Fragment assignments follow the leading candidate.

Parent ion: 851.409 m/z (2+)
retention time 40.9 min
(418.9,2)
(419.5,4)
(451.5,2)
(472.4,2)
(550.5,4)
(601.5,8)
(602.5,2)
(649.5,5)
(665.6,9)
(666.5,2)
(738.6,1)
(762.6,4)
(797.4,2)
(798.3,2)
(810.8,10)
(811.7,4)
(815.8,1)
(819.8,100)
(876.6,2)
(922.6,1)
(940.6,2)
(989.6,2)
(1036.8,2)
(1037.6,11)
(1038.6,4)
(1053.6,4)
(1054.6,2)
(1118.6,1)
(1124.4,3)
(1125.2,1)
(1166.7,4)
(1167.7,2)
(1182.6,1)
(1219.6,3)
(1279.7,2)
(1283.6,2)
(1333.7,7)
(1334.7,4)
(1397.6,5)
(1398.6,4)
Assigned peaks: 665.6 [y5] | 940.6 [y7 +C(cam)D] | 1053.6 [y8 +I] | 1283.6 [y10 +TE] | 419.5 [b1 +(itraq8)-N] | 649.5 [b3 +TE] | 762.6 [b4 +I] | 922.6 [b5 +C(cam)] | 1037.6 [b6 +D] | 1166.7 [b7 +E] | 1279.7 [b8 +L] | 666.5 [y5 iso1] | 1038.6 [b6 iso1] | 1054.6 [y8 iso1] | 1167.7 [b7 iso1]
Proposed peptide: (itraq8)-NTEIC(cam)DELM(ox)TR
Confidence: very strong, 99%
Chemical formula: C61[13C]7H116N19[15N]O26S2; Explained intensity: 25%; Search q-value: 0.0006; Protein match: 5-aminolevulinate synthase, non-specific, mitochondrial (Alas1, P13195); Location: 542-552; Precursor neutral mass: 1700.803 Da; Residues the ladder does not order: T2-E3, M9-R11

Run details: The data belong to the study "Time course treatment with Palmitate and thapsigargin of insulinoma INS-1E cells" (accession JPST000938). Source species: Rattus rattus. Sample details: material: INS-1E insulinoma cells; strain: INS-1E. The proteins were cleaved with trypsin. The peptide ions were fragmented by CID; the mass spectrometer was LTQ Orbitrap Velos. Expect fragment mass errors of up to 0.5 m/z.